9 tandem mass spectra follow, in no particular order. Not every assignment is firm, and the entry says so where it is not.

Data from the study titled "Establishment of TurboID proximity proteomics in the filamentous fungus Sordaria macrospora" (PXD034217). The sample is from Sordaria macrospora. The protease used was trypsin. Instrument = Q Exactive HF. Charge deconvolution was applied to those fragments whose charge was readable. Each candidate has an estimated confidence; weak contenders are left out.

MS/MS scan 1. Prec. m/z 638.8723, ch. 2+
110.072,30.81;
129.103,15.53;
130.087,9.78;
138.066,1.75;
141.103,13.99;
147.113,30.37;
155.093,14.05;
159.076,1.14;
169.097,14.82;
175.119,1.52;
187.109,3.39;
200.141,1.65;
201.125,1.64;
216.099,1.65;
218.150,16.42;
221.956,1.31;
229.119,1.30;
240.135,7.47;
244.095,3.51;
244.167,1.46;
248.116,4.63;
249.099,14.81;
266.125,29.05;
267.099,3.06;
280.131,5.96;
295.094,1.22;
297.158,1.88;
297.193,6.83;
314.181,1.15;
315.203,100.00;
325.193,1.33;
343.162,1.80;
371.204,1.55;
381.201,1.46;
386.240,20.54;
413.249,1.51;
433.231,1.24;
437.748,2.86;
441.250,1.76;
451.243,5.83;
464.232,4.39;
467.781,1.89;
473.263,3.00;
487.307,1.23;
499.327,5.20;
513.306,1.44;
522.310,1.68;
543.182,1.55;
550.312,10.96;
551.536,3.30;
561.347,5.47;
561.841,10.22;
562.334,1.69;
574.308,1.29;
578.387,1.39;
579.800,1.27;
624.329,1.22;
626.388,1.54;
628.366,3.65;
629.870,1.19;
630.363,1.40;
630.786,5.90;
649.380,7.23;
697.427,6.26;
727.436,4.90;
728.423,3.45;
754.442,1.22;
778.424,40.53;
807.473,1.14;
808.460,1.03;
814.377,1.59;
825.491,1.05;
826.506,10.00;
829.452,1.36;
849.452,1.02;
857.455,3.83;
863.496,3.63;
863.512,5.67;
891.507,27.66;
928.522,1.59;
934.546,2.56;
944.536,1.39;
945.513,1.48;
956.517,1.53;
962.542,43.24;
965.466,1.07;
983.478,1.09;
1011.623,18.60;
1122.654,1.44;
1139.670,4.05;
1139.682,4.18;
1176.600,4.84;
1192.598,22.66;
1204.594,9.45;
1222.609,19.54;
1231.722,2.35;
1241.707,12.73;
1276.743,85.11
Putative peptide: HQK[Carbamidomethyl]VVEIAPAK
Conf.: 0.90
Protein's organism: Sordaria macrospora
Order not fixed by the main ion series: none
Annotated peaks:
* 315.203 = y3
* 1276.743 = parent
* 962.542 = b8
* 778.424 = b6
* 110.072 = immonium H
* 147.113 = y1
* 266.125 = b2
* 891.507 = b7
* 386.240 = y4
* 1011.623 = y9
* 218.150 = y2
* 129.103 = y1-H2O
* 169.097 = internal-AP
* 249.099 = b2-NH3
* 141.103 = internal-AP-CO
* 550.312 = b4
* 826.506 = y8
* 130.087 = y1-NH3
* 240.135 = internal-APA
* 649.380 = b5
* 297.193 = y3-H2O
* 451.243 = b3
* 863.512 = a7
* 499.327 = y5
* 727.436 = y7
* 248.116 = b2-H2O
* 1139.682 = y10
* 628.366 = y6
* 473.263 = b8-NH3 2+
* 437.748 = b7-NH3 2+
* 934.546 = a8
* 200.141 = y2-H2O
* 201.125 = y2-NH3
* 413.249 = internal-QK[Carbamidomethyl]V
* 945.513 = b8-NH3
* 381.201 = b6-NH3 2+
* 513.306 = internal-K[Carbamidomethyl]VVE
* 1122.654 = y10-NH3
* 630.363 = parent-NH3 2+
* 944.536 = b8-H2O
* 325.193 = b5 2+
* 229.119 = internal-VE
* 433.231 = b3-H2O
* 629.870 = parent-H2O 2+
* 314.181 = internal-QK[Carbamidomethyl]

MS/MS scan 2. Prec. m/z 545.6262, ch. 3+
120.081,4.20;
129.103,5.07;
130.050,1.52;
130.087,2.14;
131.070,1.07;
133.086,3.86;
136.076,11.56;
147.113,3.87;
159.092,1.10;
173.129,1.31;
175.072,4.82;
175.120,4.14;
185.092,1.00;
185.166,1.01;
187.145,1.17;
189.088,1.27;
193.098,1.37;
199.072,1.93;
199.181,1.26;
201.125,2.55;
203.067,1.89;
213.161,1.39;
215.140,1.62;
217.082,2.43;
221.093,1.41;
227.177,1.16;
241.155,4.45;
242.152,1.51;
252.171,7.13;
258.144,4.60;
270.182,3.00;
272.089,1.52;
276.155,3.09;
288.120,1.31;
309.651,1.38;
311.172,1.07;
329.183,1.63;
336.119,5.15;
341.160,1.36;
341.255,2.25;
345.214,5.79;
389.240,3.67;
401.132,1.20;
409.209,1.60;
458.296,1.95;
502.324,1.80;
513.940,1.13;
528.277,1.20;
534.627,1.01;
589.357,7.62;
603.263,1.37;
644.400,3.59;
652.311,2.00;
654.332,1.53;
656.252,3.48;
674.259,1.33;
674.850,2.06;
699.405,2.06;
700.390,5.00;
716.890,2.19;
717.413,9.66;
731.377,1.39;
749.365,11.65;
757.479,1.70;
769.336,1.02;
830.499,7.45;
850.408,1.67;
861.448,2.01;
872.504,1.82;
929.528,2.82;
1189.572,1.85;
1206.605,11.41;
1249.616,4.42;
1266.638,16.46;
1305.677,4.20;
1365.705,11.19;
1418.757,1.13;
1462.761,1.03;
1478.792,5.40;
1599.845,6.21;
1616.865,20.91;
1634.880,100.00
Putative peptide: DSSEATTLLQSLLEK
Conf.: 0.90
Protein's organism: Sordaria macrospora
Order not fixed by the main ion series: D1-S2, S3-L8
Annotated peaks:
* 717.413 = y6
* 589.357 = y5
* 830.499 = y7
* 129.103 = y1-H2O
* 700.390 = y6-NH3
* 175.072 = a2
* 258.144 = y2-H2O
* 147.113 = y1
* 389.240 = y3
* 276.155 = y2
* 130.087 = y1-NH3
* 699.405 = y6-H2O
* 203.067 = b2
* 502.324 = y4
* 272.089 = b3-H2O
* 674.259 = b7-H2O
* 401.132 = b4-H2O

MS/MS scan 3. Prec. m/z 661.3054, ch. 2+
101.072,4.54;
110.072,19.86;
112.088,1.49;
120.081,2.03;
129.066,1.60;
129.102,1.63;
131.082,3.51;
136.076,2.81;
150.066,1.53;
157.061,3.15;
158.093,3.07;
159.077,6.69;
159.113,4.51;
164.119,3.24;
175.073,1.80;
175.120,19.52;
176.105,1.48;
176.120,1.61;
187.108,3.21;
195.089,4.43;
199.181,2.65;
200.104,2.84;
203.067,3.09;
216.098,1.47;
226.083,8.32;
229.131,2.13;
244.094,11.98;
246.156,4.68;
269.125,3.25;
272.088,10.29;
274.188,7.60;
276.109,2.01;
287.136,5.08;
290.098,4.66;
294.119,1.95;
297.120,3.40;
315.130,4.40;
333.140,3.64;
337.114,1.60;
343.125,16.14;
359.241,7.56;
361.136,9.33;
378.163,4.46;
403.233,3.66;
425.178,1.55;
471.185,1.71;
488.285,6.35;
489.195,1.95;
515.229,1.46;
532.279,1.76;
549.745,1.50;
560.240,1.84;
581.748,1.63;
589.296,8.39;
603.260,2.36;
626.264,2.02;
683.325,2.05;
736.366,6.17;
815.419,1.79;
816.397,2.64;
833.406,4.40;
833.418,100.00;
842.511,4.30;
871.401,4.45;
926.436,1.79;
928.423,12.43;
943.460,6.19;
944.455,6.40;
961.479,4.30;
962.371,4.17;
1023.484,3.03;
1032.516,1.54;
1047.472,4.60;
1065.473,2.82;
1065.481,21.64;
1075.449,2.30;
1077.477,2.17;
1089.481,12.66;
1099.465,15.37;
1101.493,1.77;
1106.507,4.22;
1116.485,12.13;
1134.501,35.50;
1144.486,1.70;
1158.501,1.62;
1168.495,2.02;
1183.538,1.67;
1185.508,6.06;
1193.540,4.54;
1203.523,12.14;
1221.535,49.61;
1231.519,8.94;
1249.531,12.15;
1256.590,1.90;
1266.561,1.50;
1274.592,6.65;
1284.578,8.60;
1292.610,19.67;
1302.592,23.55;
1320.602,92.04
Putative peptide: SSS[Formyl]AQPFGEEVR
Conf.: 0.50
Could also be: [Formyl]-SSSAQPFGEEVR (prob. 0.15); SS[Formyl]SAQPFGEEVR (prob. 0.10); S[Formyl]SSAQPFGEEVR (prob. 0.10)
Too few site-determining ions to place the modification firmly.
Protein's organism: Sordaria macrospora
Annotated peaks under the best match:
* 833.418 = y7
* 175.120 = y1
* 343.125 = b4-H2O
* 272.088 = b3-H2O
* 361.136 = b4
* 589.296 = y5
* 274.188 = y2
* 944.455 = y8-NH3
* 943.460 = y8-H2O
* 736.366 = y6
* 290.098 = b3
* 101.072 = immonium Q
* 315.130 = internal-S[Formyl]AQ
* 961.479 = y8
* 403.233 = y3
* 333.140 = a4
* 297.120 = internal-S[Formyl]AQ-H2O
* 157.061 = b2-H2O
* 158.093 = y1-NH3
* 816.397 = y7-NH3
* 120.081 = immonium F
* 489.195 = b5
* 560.240 = internal-PFGEE
* 175.073 = b2
* 532.279 = y4
* 471.185 = b5-H2O
* 1032.516 = y9
* 112.088 = immonium R-NH3

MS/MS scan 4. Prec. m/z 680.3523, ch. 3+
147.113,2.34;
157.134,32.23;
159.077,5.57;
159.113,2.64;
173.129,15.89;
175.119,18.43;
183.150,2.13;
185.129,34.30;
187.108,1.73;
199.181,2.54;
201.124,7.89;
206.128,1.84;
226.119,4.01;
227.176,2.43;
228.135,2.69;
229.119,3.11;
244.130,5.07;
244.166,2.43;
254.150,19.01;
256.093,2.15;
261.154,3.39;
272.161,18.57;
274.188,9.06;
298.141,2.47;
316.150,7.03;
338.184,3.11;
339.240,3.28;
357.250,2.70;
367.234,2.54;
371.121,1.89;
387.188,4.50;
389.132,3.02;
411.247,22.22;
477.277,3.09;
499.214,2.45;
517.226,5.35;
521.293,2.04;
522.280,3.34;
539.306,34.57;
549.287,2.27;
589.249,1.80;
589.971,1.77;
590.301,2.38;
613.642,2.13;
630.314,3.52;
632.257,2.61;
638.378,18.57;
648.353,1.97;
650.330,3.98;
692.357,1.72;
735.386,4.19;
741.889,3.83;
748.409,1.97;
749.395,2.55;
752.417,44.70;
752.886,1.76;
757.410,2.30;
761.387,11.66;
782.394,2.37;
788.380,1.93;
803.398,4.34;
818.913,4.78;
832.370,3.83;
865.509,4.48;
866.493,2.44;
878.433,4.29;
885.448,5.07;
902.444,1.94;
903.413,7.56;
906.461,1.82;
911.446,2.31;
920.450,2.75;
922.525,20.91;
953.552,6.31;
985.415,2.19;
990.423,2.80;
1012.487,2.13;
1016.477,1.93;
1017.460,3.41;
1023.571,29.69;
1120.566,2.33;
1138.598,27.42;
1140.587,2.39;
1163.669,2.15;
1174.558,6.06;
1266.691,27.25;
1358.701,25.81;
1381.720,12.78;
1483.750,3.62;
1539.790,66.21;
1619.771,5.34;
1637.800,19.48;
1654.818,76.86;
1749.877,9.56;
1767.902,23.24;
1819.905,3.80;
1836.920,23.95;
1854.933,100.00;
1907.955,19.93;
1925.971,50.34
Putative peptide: none found

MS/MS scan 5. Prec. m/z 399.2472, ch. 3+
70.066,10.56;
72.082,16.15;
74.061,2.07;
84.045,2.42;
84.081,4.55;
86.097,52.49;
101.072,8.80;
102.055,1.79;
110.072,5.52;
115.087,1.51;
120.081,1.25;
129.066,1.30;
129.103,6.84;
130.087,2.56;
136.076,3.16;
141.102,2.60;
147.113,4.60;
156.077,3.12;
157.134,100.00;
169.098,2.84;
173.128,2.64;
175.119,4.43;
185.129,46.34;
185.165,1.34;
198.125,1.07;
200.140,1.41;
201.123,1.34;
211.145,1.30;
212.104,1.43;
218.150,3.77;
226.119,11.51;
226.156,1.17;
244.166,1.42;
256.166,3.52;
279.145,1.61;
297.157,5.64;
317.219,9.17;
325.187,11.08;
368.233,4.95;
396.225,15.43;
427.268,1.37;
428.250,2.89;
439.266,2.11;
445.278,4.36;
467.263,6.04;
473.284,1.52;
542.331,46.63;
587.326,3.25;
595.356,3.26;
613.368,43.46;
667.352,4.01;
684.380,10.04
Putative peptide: K[Formyl]VIEPRANIK
Conf.: 0.35
Could also be: [Formyl]-KVIEPRANIK (prob. 0.20)
Too few site-determining ions to place the modification firmly.
Annotated peaks under the best match:
* 86.097 = immonium L/I
* 185.129 = b3 2+
* 72.082 = immonium V
* 70.066 = immonium P
* 129.103 = a1
* 147.113 = y1
* 84.081 = immonium K-NH3
* 445.278 = y4
* 256.166 = b2
* 428.250 = y4-NH3
* 130.087 = y1-NH3
* 84.045 = immonium E-H2O
* 74.061 = y1 2+
* 102.055 = immonium E
* 427.268 = y4-H2O

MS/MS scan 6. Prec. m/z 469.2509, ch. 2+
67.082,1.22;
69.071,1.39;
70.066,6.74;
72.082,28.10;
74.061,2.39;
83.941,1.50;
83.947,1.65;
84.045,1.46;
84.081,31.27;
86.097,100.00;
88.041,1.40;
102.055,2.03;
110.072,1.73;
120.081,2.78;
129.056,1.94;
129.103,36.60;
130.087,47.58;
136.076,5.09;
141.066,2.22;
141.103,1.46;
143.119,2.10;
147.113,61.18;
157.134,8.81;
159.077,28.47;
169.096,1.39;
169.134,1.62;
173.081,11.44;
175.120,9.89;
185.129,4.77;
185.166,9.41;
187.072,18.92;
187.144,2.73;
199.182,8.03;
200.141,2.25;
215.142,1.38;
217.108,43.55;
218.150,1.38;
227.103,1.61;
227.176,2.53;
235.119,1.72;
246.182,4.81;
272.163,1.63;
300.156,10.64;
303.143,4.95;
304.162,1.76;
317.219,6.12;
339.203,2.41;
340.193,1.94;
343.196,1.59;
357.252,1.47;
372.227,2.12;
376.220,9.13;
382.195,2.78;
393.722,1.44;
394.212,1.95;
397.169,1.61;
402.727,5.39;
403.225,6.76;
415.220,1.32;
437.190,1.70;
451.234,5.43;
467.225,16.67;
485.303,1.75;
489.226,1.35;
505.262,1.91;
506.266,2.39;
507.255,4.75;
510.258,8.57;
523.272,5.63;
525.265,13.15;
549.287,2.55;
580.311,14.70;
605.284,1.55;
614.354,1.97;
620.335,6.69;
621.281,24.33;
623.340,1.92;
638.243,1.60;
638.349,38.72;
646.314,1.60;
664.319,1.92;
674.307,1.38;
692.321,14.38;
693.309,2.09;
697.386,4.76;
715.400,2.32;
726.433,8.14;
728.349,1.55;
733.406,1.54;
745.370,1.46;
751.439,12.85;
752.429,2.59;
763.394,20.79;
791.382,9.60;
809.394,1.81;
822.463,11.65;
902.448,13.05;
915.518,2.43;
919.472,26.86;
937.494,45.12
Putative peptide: DAILADAVK, carrying a sodium ion in place of a proton (+21.982 Da) at an undetermined site
Conf.: 0.90
Protein's organism: Sordaria macrospora
Annotated peaks:
* 86.097 = immonium L/I
* 147.113 = y1
* 130.087 = y1-NH3
* 937.494 = parent
* 638.349 = y6
* 129.103 = y1-H2O
* 84.081 = immonium K-NH3
* 159.077 = a2
* 72.082 = immonium V
* 621.281 = b6
* 187.072 = b2
* 692.321 = b7
* 525.265 = y5
* 751.439 = y7
* 822.463 = y8
* 300.156 = b3
* 376.220 = y7 2+
* 157.134 = internal-AI-CO
* 199.182 = internal-IL-CO
* 403.225 = y8-NH3 2+
* 620.335 = y6-H2O
* 317.219 = y3
* 246.182 = y2
* 185.129 = internal-AI
* 507.255 = y5-H2O
* 227.176 = internal-IL
* 272.163 = a3
* 88.041 = a1
* 674.307 = b7-H2O

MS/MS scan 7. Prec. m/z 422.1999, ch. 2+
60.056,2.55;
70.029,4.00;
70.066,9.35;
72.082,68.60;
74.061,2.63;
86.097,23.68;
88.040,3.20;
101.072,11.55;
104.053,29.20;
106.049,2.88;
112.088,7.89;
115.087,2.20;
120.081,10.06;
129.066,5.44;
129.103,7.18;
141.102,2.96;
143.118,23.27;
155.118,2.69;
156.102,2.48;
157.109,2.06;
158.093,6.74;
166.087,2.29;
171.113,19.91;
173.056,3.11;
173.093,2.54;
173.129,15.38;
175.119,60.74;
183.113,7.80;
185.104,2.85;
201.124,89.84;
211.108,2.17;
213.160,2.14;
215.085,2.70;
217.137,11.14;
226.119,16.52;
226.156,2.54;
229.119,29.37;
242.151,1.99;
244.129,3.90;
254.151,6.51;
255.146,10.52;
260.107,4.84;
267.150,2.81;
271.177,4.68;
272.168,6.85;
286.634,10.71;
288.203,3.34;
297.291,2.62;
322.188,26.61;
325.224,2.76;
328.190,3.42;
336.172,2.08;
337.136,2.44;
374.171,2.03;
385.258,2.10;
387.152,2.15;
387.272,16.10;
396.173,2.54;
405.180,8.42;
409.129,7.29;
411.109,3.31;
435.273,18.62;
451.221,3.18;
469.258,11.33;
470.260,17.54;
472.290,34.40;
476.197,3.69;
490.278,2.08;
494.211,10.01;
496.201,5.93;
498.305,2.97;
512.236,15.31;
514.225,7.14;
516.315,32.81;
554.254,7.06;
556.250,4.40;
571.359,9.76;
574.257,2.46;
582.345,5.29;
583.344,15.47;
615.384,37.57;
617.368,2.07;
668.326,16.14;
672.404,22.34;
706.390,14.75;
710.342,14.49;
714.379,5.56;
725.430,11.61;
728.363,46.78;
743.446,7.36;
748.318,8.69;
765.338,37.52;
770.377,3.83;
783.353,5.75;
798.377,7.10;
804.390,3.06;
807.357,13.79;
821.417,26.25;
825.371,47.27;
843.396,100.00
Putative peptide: no reliable match

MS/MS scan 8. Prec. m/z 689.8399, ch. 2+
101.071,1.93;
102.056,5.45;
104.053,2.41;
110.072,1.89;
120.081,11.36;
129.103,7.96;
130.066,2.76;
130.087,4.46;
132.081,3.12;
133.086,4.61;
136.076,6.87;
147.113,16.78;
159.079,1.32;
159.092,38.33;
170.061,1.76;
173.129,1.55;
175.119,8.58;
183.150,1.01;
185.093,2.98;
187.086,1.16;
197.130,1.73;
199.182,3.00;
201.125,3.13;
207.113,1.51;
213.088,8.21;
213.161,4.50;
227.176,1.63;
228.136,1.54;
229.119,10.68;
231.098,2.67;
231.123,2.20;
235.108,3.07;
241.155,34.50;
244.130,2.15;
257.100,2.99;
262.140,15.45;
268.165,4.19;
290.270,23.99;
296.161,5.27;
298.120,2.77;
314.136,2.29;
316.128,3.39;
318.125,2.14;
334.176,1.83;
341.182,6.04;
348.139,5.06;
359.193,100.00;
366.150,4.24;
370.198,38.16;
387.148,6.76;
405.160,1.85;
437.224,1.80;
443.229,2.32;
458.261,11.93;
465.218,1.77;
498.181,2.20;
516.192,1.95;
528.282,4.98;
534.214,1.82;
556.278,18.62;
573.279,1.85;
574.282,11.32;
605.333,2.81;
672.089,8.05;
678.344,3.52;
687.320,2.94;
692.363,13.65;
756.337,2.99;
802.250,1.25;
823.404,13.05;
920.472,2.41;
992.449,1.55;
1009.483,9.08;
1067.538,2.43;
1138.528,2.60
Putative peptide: [Formyl]-IVEWMSFVPDK
Conf.: 0.90
Protein's organism: Sordaria macrospora
Order not fixed by the main ion series: I1-V2
Annotated peaks:
* 359.193 = y3
* 159.092 = immonium W
* 370.198 = b3
* 241.155 = b2
* 556.278 = b4
* 147.113 = y1
* 262.140 = y2
* 692.363 = y6
* 823.404 = y7
* 458.261 = y4
* 120.081 = immonium F
* 229.119 = internal-VE
* 1009.483 = y8
* 213.088 = internal-PD
* 129.103 = y1-H2O
* 387.148 = internal-WMS-H2O
* 341.182 = y3-H2O
* 102.056 = immonium E
* 348.139 = internal-MSF-H2O
* 528.282 = a4
* 213.161 = a2
* 130.087 = y1-NH3
* 366.150 = internal-MSF
* 316.128 = internal-EW
* 201.125 = internal-VE-CO
* 235.108 = internal-SF
* 756.337 = b6-H2O
* 185.093 = internal-PD-CO
* 687.320 = b5
* 605.333 = y5
* 298.120 = internal-EW-H2O
* 1138.528 = y9
* 104.053 = immonium M
* 244.130 = y2-H2O
* 318.125 = internal-WM
* 405.160 = internal-WMS
* 334.176 = internal-SFV
* 465.218 = internal-MSFV
* 197.130 = internal-VP
* 992.449 = y8-NH3
* 207.113 = internal-SF-CO

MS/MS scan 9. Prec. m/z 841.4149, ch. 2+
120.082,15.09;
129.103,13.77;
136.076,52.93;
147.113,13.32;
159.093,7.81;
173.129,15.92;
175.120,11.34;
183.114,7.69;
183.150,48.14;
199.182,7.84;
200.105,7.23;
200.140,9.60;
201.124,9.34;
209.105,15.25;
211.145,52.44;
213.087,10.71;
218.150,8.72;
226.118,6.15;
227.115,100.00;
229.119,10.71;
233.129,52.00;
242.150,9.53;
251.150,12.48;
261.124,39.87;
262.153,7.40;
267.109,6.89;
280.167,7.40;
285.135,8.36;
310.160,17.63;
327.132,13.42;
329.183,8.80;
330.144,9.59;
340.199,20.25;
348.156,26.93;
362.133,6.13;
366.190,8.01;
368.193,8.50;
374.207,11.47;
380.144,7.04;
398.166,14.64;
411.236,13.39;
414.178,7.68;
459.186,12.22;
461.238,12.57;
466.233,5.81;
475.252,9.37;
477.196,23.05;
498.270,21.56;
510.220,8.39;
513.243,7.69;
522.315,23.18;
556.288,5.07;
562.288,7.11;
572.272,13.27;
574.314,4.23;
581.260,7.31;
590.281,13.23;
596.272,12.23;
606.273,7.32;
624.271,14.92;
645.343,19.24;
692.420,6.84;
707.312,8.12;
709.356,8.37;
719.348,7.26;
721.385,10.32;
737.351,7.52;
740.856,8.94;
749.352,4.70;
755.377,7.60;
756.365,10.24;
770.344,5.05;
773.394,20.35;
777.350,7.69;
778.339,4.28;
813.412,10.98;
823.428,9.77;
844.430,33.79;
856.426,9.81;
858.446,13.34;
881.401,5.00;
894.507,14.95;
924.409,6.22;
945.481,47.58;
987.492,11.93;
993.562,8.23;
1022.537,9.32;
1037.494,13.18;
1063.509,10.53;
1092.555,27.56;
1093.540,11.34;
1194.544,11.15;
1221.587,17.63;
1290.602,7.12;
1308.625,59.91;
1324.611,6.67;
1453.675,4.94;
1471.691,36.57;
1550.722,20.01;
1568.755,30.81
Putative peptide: LPYSEFTAQFSALHA
Conf.: 0.99
Protein's organism: Sordaria macrospora
Order not fixed by the main ion series: H14-A15
Annotated peaks:
* 227.115 = y2
* 1308.625 = y12
* 136.076 = immonium Y
* 211.145 = b2
* 233.129 = internal-PY-CO
* 183.150 = a2
* 945.481 = y9
* 261.124 = internal-PY
* 1471.691 = y13
* 844.430 = y8
* 1568.755 = y14
* 1092.555 = y10
* 348.156 = internal-PYS
* 477.196 = internal-PYSE
* 498.270 = y5
* 773.394 = y7
* 340.199 = y3
* 1550.722 = y14-H2O
* 645.343 = y6
* 1221.587 = y11
* 209.105 = y2-H2O
* 120.082 = immonium F
* 624.271 = internal-PYSEF
* 411.236 = y4
* 572.272 = b5-H2O
* 590.281 = b5
* 1037.494 = b9
* 461.238 = b4
* 251.150 = internal-LH
* 374.207 = b3
* 756.365 = y7-NH3
* 330.144 = internal-PYS-H2O
* 709.356 = a6
* 755.377 = y7-H2O
* 737.351 = b6
* 719.348 = b6-H2O
* 200.105 = internal-AQ
* 1290.602 = y12-H2O
* 562.288 = a5
* 380.144 = internal-YSE
* 1324.611 = b12-H2O
* 362.133 = internal-YSE-H2O
* 1453.675 = y13-H2O